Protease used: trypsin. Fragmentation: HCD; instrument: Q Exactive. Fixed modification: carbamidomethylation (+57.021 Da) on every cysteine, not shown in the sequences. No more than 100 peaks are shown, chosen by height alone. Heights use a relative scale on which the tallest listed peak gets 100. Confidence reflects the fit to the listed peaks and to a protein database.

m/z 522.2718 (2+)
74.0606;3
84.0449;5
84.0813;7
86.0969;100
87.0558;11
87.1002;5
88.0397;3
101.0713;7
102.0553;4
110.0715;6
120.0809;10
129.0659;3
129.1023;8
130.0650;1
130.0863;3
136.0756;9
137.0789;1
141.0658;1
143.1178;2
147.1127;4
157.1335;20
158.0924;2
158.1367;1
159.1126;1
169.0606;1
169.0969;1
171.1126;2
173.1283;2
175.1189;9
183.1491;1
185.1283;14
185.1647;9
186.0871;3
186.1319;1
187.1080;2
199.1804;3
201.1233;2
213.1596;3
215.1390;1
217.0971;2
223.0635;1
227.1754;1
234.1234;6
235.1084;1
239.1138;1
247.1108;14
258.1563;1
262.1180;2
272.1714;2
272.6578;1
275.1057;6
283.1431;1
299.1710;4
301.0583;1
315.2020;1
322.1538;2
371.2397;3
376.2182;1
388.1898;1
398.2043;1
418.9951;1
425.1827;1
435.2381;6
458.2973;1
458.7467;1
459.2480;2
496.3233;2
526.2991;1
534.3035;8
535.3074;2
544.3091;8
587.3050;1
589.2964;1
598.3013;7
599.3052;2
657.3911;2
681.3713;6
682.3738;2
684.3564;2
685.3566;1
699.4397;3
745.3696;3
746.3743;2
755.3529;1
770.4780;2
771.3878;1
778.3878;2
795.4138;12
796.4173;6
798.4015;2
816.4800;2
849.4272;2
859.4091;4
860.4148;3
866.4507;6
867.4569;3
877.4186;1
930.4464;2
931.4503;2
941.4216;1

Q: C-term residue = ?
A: R, arginine.

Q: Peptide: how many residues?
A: 8 amino acid residues.

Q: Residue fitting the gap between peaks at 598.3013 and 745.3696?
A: The residue matching the gap of 147.0683 is phenylalanine (F), residue mass 147.0684.

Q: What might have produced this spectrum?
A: LANFYLM(ox)R
Estimated confidence: 99%

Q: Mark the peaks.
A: y1 (175.1189); y2 (322.1538); y3 (435.2381); y4 (598.3013); y5 (745.3696); y6 (859.4091); y7 (930.4464); b2 (185.1283); b3 (299.1710); y1-NH3 (158.0924); y2-CH4SO (258.1563); y3-CH4SO (371.2397); y4-CH4SO (534.3035); y5-CH4SO (681.3713); y6-CH4SO (795.4138); y7-CH4SO (866.4507); a2 (157.1335); internal AN (186.0871); internal NF-CO (234.1234); internal NF (262.1180); internal NFY (425.1827); Imm-L/I (86.0969); Imm-N (87.0558); Imm-F (120.0809); Imm-Y (136.0756); Imm-L/I isotope (87.1002); Imm-Y isotope (137.0789); a2 isotope (158.1367); b2 isotope (186.1319); y4-CH4SO isotope (535.3074); y4 isotope (599.3052); y5-CH4SO isotope (682.3738); y5 isotope (746.3743); y6-CH4SO isotope (796.4173); y6 isotope (860.4148); y7-CH4SO isotope (867.4569); y7 isotope (931.4503)

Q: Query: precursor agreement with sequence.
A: Since the calculated m/z is 522.2708, the error works out to +2.0 ppm.

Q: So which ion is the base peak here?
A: m/z 86.0969: Imm-L/I, the immonium ion of leucine or isoleucine.

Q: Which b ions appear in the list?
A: b2 and b3.